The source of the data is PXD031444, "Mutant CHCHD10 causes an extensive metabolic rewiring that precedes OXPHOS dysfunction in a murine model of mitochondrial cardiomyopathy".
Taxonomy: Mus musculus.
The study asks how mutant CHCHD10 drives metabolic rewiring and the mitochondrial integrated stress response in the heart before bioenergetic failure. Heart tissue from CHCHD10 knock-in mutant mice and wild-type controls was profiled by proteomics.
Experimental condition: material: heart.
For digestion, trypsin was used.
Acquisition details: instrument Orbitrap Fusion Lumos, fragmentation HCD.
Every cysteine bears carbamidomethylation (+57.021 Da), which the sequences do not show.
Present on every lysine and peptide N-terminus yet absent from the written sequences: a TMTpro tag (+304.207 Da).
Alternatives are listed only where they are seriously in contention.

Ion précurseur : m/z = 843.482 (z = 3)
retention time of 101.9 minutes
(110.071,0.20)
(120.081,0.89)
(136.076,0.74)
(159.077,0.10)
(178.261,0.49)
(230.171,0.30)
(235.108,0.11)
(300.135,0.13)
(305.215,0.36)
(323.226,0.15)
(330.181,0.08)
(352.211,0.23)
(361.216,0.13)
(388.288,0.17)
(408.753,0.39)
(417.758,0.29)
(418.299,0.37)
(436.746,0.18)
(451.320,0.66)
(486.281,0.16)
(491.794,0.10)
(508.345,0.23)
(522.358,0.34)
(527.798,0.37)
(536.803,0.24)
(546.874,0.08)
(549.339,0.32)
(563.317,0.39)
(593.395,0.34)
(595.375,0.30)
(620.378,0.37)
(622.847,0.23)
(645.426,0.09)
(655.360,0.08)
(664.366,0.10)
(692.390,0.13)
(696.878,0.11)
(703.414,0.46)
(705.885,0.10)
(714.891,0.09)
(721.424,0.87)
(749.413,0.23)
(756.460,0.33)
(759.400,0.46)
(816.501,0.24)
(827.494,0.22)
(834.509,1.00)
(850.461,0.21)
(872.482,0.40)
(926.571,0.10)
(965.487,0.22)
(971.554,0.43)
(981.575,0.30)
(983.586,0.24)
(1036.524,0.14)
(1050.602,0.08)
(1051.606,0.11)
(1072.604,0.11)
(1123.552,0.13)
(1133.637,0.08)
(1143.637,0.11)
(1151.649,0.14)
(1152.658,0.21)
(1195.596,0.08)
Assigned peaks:
m/z 451.320: y1 +K
m/z 522.358: y2 +A
m/z 593.395: y3 +A
m/z 756.460: y4 +Y
m/z 827.494: y5 +A
m/z 926.571: y6 +V
m/z 983.586: y7 +G
m/z 759.400: b4
m/z 872.482: b5 +L
m/z 971.554: b6 +V
m/z 1072.604: b7 +T
m/z 1143.637: b8 +A
m/z 120.081: imm. F
m/z 136.076: imm. Y
m/z 305.215: whole tag
Leading candidate: GFSYLVTATTTVGVAYAAK (99%)
Elemental formula: C105[13C]14H188N22[15N]4O33; Calculated mass: 2527.4183 Da; Matched intensity: 34%; Cleavages seen: 12 of 18; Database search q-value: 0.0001; Observed mass: 2527.424 Da; Order not shown by the fragments: G1-Y4, T9-V12